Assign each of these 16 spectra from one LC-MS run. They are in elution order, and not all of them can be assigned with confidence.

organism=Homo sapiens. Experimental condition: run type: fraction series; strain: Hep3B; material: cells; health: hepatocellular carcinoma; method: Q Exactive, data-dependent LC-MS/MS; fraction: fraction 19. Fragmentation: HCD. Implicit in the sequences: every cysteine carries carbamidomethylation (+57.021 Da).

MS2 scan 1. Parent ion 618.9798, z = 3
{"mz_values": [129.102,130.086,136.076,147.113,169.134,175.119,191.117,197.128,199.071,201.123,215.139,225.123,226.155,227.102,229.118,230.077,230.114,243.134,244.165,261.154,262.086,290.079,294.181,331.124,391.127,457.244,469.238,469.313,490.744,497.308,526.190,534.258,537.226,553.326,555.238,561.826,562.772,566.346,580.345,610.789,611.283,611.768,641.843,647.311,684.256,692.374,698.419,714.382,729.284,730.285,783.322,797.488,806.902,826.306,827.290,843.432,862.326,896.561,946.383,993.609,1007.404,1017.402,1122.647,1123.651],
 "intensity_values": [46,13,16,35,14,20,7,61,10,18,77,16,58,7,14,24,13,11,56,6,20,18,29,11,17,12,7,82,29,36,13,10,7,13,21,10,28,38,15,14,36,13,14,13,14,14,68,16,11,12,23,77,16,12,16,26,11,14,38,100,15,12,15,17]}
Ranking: {"ELNN[Deamidated]TCEPVVTQPKPK": 0.50, "ELN[Deamidated]NTCEPVVTQPKPK": 0.45}
The fragments leave the site open.
Species: Homo sapiens
Identified fragments for the leading candidate: y1-H2O 129.102, y1-NH3 130.086, y1 147.113, int PV-CO 169.134, int PV 197.128, int VT 201.123, a2 215.139, b2-H2O 225.123, y2-H2O 226.155, int EP 227.102, int NN[Deamidated] 230.077, int TQ 230.114, b2 243.134, y2 244.165, int TC 262.086, int CE 290.079, int NN[Deamidated]T 331.124, int TCE 391.127, y4 469.313, y9++ 497.308, b5-H2O 555.238, y10++ 561.826, y5-NH3 580.345, y11++ 641.843, y12++ 692.374, y6 698.419, y7 797.488, y14++ 806.902, b7 862.326, y8 896.561, y9 993.609, y10 1122.647, y10 isotope 1123.651

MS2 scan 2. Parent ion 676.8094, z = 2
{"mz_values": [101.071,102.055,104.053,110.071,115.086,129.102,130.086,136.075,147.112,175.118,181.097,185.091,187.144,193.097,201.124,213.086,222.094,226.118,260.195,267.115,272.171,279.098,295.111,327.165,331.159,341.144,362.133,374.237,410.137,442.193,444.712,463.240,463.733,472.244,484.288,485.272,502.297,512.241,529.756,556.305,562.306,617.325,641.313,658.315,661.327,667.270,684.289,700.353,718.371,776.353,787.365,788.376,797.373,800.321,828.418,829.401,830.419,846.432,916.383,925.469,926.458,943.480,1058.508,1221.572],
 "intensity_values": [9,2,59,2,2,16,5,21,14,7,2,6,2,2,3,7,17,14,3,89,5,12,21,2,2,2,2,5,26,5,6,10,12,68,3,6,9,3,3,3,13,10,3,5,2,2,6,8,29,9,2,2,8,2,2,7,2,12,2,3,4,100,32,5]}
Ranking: {"MYDPQTDQNIK": 0.99}
Species: Homo sapiens
Identified fragments: imm(Q) 101.071, imm(M) 104.053, y1-H2O 129.102, y1-NH3 130.086, imm(Y) 136.075, y1 147.112, int DP-CO 185.091, int DP 213.086, int PQ 226.118, y2 260.195, a2 267.115, int YD 279.098, b2 295.111, int PQT 327.165, int DPQ 341.144, y3 374.237, b3 410.137, int DPQT 442.193, y8-H2O++ 463.240, y8-NH3++ 463.733, y8++ 472.244, y4-H2O 484.288, y4-NH3 485.272, y4 502.297, y9++ 529.756, y5 617.325, int PQTDQN 684.289, y6 718.371, y7-H2O 828.418, y7-NH3 829.401, y7 846.432, y8-H2O 925.469, y8-NH3 926.458, y8 943.480, y9 1058.508, y10 1221.572

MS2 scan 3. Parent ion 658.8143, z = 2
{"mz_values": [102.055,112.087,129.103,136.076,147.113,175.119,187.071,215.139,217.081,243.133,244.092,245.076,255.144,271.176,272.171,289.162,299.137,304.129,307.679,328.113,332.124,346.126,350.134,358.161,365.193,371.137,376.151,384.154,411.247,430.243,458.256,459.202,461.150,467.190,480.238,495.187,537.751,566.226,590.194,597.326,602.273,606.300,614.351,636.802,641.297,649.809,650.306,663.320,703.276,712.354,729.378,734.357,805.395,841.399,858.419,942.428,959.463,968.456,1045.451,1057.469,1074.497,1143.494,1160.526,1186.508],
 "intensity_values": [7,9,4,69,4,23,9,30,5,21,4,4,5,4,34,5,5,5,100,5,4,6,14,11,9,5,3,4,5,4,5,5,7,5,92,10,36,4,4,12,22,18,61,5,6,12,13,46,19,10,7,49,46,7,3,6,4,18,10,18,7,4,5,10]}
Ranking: {"IEDTEDWRPR": 0.99}
Species: Homo sapiens
Identified fragments: imm(E) 102.055, imm(R-NH3) 112.087, y1 175.119, a2 215.139, int DT 217.081, b2 243.133, int ED 245.076, y2-NH3 255.144, y2 272.171, int EDT-H2O 328.113, int EDT 346.126, b3 358.161, y5++ 365.193, y3-NH3 411.247, int DTED 461.150, y7++ 480.238, y8++ 537.751, y4-NH3 597.326, y9++ 602.273, y4 614.351, precursor-H2O++ 649.809, precursor-NH3++ 650.306, b6 703.276, y5-NH3 712.354, y5 729.378, y6-NH3 841.399, y6 858.419, y7 959.463, b8 1045.451, y8-NH3 1057.469, y8 1074.497, y9-NH3 1186.508
Probably mixed in: EGYYAAGPGYGGR/2 at m/z 659.30, with b2 187.071, y3 289.162, b3 350.134, y6 606.300, y7 663.320, y8 734.357, y9 805.395, y10 968.456

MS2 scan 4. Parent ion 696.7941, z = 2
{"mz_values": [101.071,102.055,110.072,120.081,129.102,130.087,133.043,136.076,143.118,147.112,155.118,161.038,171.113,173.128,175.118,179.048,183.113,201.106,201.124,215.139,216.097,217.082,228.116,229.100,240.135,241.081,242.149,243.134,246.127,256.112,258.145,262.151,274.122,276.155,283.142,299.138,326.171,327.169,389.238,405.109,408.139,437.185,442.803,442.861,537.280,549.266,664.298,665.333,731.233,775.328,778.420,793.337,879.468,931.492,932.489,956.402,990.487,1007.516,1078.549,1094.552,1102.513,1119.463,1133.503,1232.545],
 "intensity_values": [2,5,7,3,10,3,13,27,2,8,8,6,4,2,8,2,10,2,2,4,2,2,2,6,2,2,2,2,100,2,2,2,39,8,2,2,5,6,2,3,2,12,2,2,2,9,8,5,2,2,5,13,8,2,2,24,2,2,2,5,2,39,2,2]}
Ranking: {"CLYYEDCIEK": 0.99}
Species: Homo sapiens
Identified fragments: imm(E) 102.055, y1-H2O 129.102, y1-NH3 130.087, a1 133.043, imm(Y) 136.076, y1 147.112, int IE-CO 215.139, int IE 243.134, a2 246.127, b2-H2O 256.112, y2-H2O 258.145, b2 274.122, y2 276.155, y3 389.238, int EDC 405.109, int YED 408.139, b3 437.185, y4 549.266, y5 664.298, y6-H2O 775.328, y6 793.337, y7 956.402, y8 1119.463, y9 1232.545

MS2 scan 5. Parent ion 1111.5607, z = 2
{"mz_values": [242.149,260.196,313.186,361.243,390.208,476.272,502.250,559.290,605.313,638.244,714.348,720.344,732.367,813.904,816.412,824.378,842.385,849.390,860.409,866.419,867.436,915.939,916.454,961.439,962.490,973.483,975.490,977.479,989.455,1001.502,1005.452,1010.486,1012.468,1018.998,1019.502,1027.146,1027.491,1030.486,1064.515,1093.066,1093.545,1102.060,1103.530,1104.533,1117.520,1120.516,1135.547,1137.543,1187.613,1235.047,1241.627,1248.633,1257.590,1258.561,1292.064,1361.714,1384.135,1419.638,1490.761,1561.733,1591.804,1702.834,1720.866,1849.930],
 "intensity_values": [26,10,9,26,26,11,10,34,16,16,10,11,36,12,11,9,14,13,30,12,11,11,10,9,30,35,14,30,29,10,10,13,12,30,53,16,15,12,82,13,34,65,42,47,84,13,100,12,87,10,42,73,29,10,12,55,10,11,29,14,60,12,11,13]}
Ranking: {"LASTEQTELLASKEDEDTIK via the M+1 peak": 0.90}
Species: Homo sapiens
Identified fragments: y2 260.196, y3 361.243, y4 476.272, b5 502.250, y5 605.313, y6 720.344, b8-H2O 842.385, y7 849.390, b8 860.409, y16-NH3++ 916.454, b9 973.483, y17++ 975.490, y8 977.479, y18-NH3++ 1010.486, y18++ 1018.998, y18++ isotope 1019.502, y9 1064.515, precursor-H2O++ 1102.060, y10 1135.547, y11 1248.633, y12 1361.714, y13 1490.761, y14 1591.804, y15-NH3 1702.834

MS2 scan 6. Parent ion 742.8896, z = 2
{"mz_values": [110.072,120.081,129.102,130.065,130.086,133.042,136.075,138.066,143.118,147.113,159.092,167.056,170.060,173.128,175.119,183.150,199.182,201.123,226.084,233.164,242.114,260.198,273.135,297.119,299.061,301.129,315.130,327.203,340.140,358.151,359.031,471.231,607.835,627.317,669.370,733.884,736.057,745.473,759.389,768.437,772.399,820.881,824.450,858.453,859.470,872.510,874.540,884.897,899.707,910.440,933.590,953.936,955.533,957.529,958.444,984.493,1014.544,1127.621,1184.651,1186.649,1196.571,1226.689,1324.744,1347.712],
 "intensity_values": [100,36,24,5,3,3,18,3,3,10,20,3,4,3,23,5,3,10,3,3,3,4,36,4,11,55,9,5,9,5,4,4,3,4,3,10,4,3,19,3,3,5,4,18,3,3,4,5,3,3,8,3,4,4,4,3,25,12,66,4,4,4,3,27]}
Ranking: {"HYGLGVVGNWLNR": 0.99}
Species: Homo sapiens
Identified fragments: imm(H) 110.072, imm(Y) 136.075, imm(W) 159.092, y1 175.119, a2 273.135, b2 301.129, int GLGV 327.203, b3-H2O 340.140, b3 358.151, b4 471.231, b6 627.317, precursor-H2O++ 733.884, y6 759.389, y7 858.453, y8 957.529, y9 1014.544, y10 1127.621, y11 1184.651, y12 1347.712

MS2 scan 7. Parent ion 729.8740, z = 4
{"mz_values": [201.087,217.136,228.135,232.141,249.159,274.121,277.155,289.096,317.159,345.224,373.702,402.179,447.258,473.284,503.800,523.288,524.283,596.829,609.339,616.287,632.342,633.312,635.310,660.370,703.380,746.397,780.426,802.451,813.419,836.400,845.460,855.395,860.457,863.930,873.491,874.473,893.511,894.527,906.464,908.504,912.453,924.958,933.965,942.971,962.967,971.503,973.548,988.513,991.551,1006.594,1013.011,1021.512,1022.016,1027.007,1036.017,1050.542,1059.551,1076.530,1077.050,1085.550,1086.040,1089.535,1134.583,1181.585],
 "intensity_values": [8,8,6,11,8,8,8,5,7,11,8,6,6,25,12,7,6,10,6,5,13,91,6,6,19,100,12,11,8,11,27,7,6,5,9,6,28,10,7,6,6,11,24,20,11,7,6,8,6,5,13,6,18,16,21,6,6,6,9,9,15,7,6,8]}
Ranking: {"EAINILSHLPSHHYNTGWVLCQIGR via the M+1 peak": 0.90}
Species: Homo sapiens
Identified fragments: b2 201.087, int IN 228.135, y2 232.141, int LC 274.121, int CQ 289.096, y5++ 317.159, y3 345.224, y6++ 373.702, int LCQ 402.179, y4 473.284, b5-H2O 523.288, y5-NH3 616.287, y5 633.312, y6 746.397, y7 845.460, b8-H2O 860.457, b15++ 863.930, b17-H2O++ 933.965, b17++ 942.971, y16++ 962.967, b9-H2O 973.548, b9 991.551, b18-H2O++ 1027.007, b18++ 1036.017, b19-H2O++ 1076.530, b19++ 1085.550

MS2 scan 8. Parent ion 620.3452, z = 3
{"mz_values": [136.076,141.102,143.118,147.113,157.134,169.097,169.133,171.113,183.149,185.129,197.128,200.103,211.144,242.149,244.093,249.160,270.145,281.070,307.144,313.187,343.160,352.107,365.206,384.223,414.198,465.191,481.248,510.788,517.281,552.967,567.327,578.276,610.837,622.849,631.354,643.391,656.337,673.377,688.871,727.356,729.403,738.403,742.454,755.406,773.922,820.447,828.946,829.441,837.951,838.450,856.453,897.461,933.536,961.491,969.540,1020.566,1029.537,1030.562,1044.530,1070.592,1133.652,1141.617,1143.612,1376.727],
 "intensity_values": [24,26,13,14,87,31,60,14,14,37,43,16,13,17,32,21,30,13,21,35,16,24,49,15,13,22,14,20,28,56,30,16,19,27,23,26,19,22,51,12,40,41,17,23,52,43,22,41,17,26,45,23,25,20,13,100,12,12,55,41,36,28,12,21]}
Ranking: {"ALQAVDQLSLFRPLCK": 0.99}
Species: Homo sapiens
Identified fragments: int AV-CO 143.118, y1 147.113, a2 157.134, int AV 171.113, int PL-CO 183.149, b2 185.129, int QA 200.103, int PL 211.144, int LQ 242.149, int DQ 244.093, y2 307.144, b3 313.187, int VDQ 343.160, b4 384.223, int QAVD 414.198, y8++ 510.788, y4 517.281, y9++ 567.327, y10-NH3++ 622.849, y10++ 631.354, y5 673.377, y11++ 688.871, y12-H2O++ 729.403, y12++ 738.403, y13++ 773.922, y6 820.447, y14-H2O++ 828.946, y14-NH3++ 829.441, y14++ 837.951, y14++ isotope 838.450, y7 933.536, y8 1020.566, y9 1133.652, y11 1376.727

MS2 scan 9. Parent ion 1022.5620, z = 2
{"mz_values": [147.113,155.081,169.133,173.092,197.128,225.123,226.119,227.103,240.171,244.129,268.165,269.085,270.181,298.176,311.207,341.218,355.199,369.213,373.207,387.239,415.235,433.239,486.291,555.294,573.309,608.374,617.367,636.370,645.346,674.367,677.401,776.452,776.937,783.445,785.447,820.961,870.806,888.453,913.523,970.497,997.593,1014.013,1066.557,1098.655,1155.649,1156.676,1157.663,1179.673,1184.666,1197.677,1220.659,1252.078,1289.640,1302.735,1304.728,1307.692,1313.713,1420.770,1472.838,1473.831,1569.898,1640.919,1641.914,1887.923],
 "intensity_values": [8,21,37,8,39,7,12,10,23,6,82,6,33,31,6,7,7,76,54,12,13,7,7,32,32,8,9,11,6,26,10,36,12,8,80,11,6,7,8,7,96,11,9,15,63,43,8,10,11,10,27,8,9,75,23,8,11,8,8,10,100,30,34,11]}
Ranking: {"[Acetyl]-M[Oxidation]TIAPGLFGTPLLTSLPEK": 0.90}
Species: Homo sapiens
Identified fragments: y1 147.113, int PG 155.081, int APG 226.119, b2-CH4SO 227.103, int PGL 268.165, int SLP 298.176, y3-H2O 355.199, int GTPL 369.213, y3 373.207, int PGLF 415.235, y4 486.291, y6 674.367, y15-H2O++ 776.452, y15-NH3++ 776.937, y15++ 785.447, y16++ 820.961, y9 997.593, y10 1098.655, y11 1155.649, y12 1302.735, y14 1472.838, y14 isotope 1473.831, y15 1569.898, y16 1640.919, y16 isotope 1641.914

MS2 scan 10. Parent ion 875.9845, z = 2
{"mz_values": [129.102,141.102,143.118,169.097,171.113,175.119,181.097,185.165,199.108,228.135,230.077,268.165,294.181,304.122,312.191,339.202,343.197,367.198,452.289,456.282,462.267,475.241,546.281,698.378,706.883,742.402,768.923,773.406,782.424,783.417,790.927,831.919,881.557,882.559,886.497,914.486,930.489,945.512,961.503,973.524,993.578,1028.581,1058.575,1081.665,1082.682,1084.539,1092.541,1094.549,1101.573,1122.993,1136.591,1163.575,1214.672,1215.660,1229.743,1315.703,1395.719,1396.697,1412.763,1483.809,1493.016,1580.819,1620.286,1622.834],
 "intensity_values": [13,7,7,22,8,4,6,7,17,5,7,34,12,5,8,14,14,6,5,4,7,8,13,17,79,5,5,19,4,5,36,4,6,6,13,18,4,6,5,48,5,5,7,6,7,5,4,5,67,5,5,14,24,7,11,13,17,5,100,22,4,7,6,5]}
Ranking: {"GLPAPTIQSLNLAWNR": 0.99}
Species: Homo sapiens
Identified fragments: int PA-CO 141.102, a2 143.118, int PA 169.097, b2 171.113, y1 175.119, int PT-H2O 181.097, int PT 199.108, int LN 228.135, b3 268.165, int PTI-H2O 294.181, int PTI 312.191, b4 339.202, int TIQ 343.197, int PAPT 367.198, y3 475.241, y4 546.281, y12-NH3++ 698.378, y12++ 706.883, y13++ 742.402, y6 773.406, y14-NH3++ 782.424, y14++ 790.927, y7 886.497, y8 973.524, y9-NH3 1084.539, y9 1101.573, y10 1214.672, y11 1315.703, y12-NH3 1395.719, y12 1412.763, y13 1483.809

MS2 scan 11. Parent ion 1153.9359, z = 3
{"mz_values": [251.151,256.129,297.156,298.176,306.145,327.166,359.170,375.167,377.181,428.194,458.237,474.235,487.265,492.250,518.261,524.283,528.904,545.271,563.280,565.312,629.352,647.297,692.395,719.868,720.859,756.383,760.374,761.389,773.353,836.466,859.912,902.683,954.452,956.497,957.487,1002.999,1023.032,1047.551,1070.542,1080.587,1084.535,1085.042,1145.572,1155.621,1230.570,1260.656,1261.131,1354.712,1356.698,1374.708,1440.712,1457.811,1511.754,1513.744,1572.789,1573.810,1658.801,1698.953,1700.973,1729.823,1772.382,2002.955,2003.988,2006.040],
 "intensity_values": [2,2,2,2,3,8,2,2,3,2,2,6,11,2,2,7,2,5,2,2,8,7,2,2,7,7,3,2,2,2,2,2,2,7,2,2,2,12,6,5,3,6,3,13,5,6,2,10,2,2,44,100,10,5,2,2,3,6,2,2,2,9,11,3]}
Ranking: {"ALICALKNPGKYKSVSAFAPICNPVLCPWGK": 0.90}
Species: Homo sapiens
Identified fragments: int SAF 306.145, int SAFA 377.181, b4 458.237, y4 487.265, y5 647.297, y12++ 720.859, y13++ 756.383, y6 760.374, y8 956.497, y9 1070.542, y10 1230.570, y12 1440.712, b13 1457.811, y13 1511.754, y28-H2O++ 1572.789, y14 1658.801, y15 1729.823, y18 2002.955

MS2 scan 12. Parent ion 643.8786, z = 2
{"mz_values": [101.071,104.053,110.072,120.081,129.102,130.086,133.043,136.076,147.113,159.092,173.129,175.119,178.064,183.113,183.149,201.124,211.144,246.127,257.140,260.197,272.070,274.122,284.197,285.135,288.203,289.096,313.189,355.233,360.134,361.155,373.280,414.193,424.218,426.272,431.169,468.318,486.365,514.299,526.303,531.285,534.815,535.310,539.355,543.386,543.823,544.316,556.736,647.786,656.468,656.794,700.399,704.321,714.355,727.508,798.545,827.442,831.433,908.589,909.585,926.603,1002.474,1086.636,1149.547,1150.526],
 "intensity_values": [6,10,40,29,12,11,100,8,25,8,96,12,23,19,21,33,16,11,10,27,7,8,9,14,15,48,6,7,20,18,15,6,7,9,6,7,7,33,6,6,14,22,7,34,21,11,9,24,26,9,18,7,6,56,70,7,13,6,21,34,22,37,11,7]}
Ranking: {"SLCQAALGLILK": 0.99}
Species: Homo sapiens
Identified fragments: imm(Q) 101.071, y1-H2O 129.102, y1-NH3 130.086, imm(C(cam)) 133.043, y1 147.113, a2 173.129, b2-H2O 183.113, b2 201.124, int LC-CO 246.127, y2 260.197, int LC 274.122, int LGL 284.197, int CQ 289.096, int AALG 313.189, int ALGL 355.233, int CQA 360.134, b3 361.155, y3 373.280, int CQAA 431.169, y4 486.365, y10-NH3++ 535.310, y5 543.386, y10++ 543.823, y6 656.468, y7 727.508, y8 798.545, y9-NH3 909.585, y9 926.603, y10 1086.636

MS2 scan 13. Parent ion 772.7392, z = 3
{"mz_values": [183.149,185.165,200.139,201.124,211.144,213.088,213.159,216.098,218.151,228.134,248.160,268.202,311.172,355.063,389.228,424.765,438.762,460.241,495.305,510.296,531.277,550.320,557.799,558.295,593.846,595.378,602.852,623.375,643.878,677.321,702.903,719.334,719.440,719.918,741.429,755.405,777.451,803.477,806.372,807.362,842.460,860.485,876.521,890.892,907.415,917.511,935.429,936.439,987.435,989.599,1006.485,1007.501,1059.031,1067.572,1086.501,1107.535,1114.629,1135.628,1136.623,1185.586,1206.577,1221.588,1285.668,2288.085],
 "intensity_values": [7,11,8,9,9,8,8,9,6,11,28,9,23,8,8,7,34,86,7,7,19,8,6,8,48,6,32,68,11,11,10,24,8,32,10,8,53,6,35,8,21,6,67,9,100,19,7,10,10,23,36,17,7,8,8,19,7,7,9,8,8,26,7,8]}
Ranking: {"[Acetyl]-M[Oxidation]VLVDLPGVINTVTSGMAPDTK": 0.90}
Species: Homo sapiens
Identified fragments: y2 248.160, y4 460.241, y5 531.277, y7 719.334, y8 806.372, y9 907.415, y10 1006.485, y11 1107.535, y12 1221.588

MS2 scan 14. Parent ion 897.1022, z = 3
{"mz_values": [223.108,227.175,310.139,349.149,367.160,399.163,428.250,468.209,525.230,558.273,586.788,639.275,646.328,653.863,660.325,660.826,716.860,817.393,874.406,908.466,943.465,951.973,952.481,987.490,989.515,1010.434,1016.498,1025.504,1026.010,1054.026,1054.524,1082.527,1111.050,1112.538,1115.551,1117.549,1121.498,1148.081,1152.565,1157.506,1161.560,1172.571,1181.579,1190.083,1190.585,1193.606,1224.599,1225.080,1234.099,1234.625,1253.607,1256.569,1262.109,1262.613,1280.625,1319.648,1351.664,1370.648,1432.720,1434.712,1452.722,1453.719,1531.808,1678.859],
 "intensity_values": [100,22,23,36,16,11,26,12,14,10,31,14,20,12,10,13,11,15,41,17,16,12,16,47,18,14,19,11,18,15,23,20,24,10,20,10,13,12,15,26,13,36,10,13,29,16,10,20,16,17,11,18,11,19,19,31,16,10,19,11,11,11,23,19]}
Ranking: {"KLADQCTGLQGFLVFHSFGGGTGSGF via the M+1 peak": 0.90}
Identified fragments: y2 223.108, y3 310.139, y4-H2O 349.149, y4 367.160, b4 428.250, y5 468.209, y6 525.230, b10++ 558.273, b11++ 586.788, y8 639.275, b12++ 660.325, b12++ isotope 660.826, b13++ 716.860, b7 817.393, b8 874.406, b16++ 908.466, b17-NH3++ 943.465, b17++ 951.973, b17++ isotope 952.481, b9 987.490, y11 1010.434, b18-H2O++ 1016.498, b18++ 1025.504, b18++ isotope 1026.010, b19++ 1054.026, b19++ isotope 1054.524, b20++ 1082.527, b21++ 1111.050, b10 1115.551, b22-H2O++ 1152.565, y12 1157.506, b22++ 1161.560, b11 1172.571, b23-NH3++ 1181.579, b23++ 1190.083, b23++ isotope 1190.585, b24-H2O++ 1224.599, b24-NH3++ 1225.080, b25-NH3++ 1253.607, y13 1256.569, b25++ 1262.109, b25++ isotope 1262.613, b12 1319.648, y14-H2O 1351.664, b13 1432.720, b14 1531.808, b15 1678.859

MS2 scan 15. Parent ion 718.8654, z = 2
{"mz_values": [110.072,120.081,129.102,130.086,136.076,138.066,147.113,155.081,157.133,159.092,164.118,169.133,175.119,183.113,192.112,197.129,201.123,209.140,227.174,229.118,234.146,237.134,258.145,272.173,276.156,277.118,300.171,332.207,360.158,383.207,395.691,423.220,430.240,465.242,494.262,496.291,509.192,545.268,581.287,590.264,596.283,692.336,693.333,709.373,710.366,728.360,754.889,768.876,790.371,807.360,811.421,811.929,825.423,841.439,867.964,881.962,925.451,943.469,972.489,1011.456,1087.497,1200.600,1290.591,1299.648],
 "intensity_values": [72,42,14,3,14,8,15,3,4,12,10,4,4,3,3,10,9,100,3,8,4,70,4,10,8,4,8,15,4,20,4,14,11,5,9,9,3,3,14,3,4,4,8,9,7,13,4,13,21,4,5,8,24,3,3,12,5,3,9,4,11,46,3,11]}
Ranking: {"HVLDMLFSAFEK": 0.99}
Species: Homo sapiens
Identified fragments: imm(H) 110.072, imm(F) 120.081, y1-H2O 129.102, y1-NH3 130.086, y1 147.113, int LD-CO 201.123, a2 209.140, int LD 229.118, b2 237.134, y2-H2O 258.145, y2 276.156, int FE 277.118, b3-H2O 332.207, int LDM 360.158, y3 423.220, b4 465.242, y4 494.262, y5 581.287, b5 596.283, b6 709.373, precursor-NH3++ 710.366, y6 728.360, y7 841.439, b8-H2O 925.451, b8 943.469, y8 972.489, y9 1087.497, y10 1200.600, y11 1299.648

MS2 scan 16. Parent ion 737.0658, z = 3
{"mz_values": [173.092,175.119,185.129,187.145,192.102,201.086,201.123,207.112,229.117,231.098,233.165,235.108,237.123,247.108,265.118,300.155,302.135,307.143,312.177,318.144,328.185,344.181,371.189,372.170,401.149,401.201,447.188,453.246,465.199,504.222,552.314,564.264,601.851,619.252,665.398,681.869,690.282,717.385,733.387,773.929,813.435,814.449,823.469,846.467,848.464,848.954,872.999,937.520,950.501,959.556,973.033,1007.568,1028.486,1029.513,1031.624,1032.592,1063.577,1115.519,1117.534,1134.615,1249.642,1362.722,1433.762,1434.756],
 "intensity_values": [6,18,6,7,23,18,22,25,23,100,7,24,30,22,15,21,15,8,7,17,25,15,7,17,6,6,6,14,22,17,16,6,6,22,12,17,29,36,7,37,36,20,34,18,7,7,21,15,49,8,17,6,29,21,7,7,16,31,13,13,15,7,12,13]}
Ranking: {"YTAEVVLALDAIHSMGLIHR": 0.99}
Species: Homo sapiens
Identified fragments: int TA 173.092, y1 175.119, int LA 185.129, int AE 201.086, int EV-CO 201.123, int EV 229.117, a2 237.123, b2-H2O 247.108, b2 265.118, int AEV 300.155, int TAE 302.135, y2 312.177, b3-H2O 318.144, int EVV 328.185, int TAEV 401.201, b4-H2O 447.188, b4 465.199, b5 564.264, y12++ 681.869, y13++ 717.385, b14-H2O++ 733.387, y14++ 773.929, y7 813.435, y15-H2O++ 814.449, y15++ 823.469, y16++ 872.999, y17++ 937.520, y8 950.501, y18++ 973.033, y9 1063.577, y10 1134.615, y11 1249.642, y12 1362.722, y13 1433.762, y13 isotope 1434.756